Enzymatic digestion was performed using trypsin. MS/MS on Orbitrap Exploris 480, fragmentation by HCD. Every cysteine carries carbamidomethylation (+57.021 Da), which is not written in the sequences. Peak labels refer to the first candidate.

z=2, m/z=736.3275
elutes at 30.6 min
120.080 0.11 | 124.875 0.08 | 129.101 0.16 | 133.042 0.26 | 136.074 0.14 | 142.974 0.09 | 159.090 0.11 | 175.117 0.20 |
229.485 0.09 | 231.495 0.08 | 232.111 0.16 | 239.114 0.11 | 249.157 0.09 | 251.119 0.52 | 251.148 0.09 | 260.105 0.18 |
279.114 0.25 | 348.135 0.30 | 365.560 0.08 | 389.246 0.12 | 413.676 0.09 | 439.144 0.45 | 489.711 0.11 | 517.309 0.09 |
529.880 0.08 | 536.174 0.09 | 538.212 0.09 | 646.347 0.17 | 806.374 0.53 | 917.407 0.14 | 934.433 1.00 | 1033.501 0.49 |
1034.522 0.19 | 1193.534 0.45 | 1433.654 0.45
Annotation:
y1	175.12
y3	389.25
y4	517.31
y5	646.35
y6	806.37
y7	934.43
y8	1033.50
y9	1193.53
b2	279.11
b3	439.14
b4	538.21
y7-NH3	917.41
a2	251.12
internal-CV-CO	232.11
internal-CV	260.11
imm. F	120.08
imm. C(cam)	133.04
Proposed peptide: MFCVQCEQTIR - confident, 99%
Formula: C60H98N18O19S3; Calculated mass: 1470.6418 Da; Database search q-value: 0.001; Observed mass: 1470.640 Da; Termini: one end was not made by the enzyme